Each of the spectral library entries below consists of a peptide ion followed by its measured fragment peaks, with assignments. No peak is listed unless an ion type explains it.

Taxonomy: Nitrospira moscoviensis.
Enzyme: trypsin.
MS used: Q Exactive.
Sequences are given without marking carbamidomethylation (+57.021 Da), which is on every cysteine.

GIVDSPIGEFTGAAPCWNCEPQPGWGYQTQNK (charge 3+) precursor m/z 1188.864
244.128 40 y2-NH3
258.089 191 PC internal
261.155 171 y2
275.079 49 NC internal
290.079 53 CE internal
302.132 60 VDS internal
341.159 58 PGW internal
371.202 46 y3-H2O
372.185 62 y3-NH3
389.213 60 y3
397.207 123 PIGE internal
404.120 54 NCE internal
444.169 87 PCW internal
472.242 63 b5
490.260 235 y4
544.275 57 PIGEF internal
558.210 160 PCWN internal
569.290 38 b6
589.780 219 y10++
601.297 81 y5-NH3
618.320 134 y5
682.375 39 b7
689.301 85 PGWGYQ internal
702.338 75 y12++
781.381 105 y6
821.384 49 y7-NH3
838.401 442 y7
868.439 47 b9
1007.452 73 y8-NH3
1024.479 109 y8
1081.500 113 y9
1125.475 52 y18++
1160.541 73 y10-H2O
1161.530 159 y10-NH3
1178.552 999 y10
1244.619 39 b13
1289.594 53 y11-NH3
1297.640 56 b14-H2O
1315.653 79 b14
1386.651 64 y12-NH3
1403.665 409 y12
1532.699 44 y13
1692.739 40 y14
Confidence: 99%

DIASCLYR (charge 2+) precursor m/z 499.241
86.097 329 L/I immonium
88.040 40 a1
112.087 20 R-NH3 immonium
131.081 17 AS-CO internal
133.042 31 C(cam) immonium
136.075 57 Y immonium
158.092 28 y1-NH3
159.076 30 AS internal
175.118 155 y1
201.122 999 a2
229.117 186 b2
248.069 17 SC internal
300.156 21 b3
301.094 29 ASC-H2O internal
319.106 29 ASC internal
321.153 39 y2-NH3
338.181 40 y2
451.264 35 y3
611.296 58 y4
698.326 140 y5
751.350 23 y6-H2O
769.361 335 y6
Confidence: 99%

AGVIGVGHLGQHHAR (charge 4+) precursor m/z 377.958
110.071 877 H immonium
129.066 155 b2
129.102 999 GV-CO internal
143.117 146 IG-CO internal
157.097 195 GV internal
167.092 126 GH-CO internal
171.112 125 IG internal
175.118 347 y1
192.110 102 y3++
195.086 367 GH internal
228.134 113 b3
246.155 160 y2
251.148 71 HL internal
319.168 117 y8+++
338.175 71 y9+++
351.175 127 GVGH internal
371.197 68 y10+++
383.212 234 y3
390.204 98 y11+++
409.719 105 y7++
478.248 226 y8++
506.757 241 y9++
520.273 124 y4
556.290 125 y10++
584.805 270 y11++
641.346 92 y12++
705.351 592 y6
818.430 377 y7
1012.513 76 y9
Confidence: 99%

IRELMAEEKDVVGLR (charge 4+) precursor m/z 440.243
158.091 217 y1-NH3
173.091 248 AE-CO internal
175.118 832 y1
201.085 230 AE internal
253.164 220 b2-NH3
288.201 152 y2
345.222 999 y3
371.239 471 a3
399.232 452 b3
444.292 249 y4
484.320 304 a4
512.316 766 b4
513.779 164 y9-H2O++
543.355 204 y5
558.301 219 y10++
608.305 458 b10++
615.359 156 a5
643.359 226 b5
657.834 177 b11++
658.385 647 y6
Confidence: 99%

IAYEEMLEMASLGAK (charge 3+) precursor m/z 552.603
129.101 497 y1-H2O
130.085 201 y1-NH3
136.075 858 Y immonium
147.111 310 y1
157.132 295 a2
185.127 304 b2
201.121 280 y2-NH3
275.170 841 y3
364.148 176 AYE internal
388.255 296 y4
390.131 256 EEM internal
422.155 418 YEE internal
475.284 682 y5
493.191 256 AYEE internal
546.321 999 y6
606.276 186 b5
677.365 790 y7
737.314 175 b6
806.399 544 y8
Confidence: 99%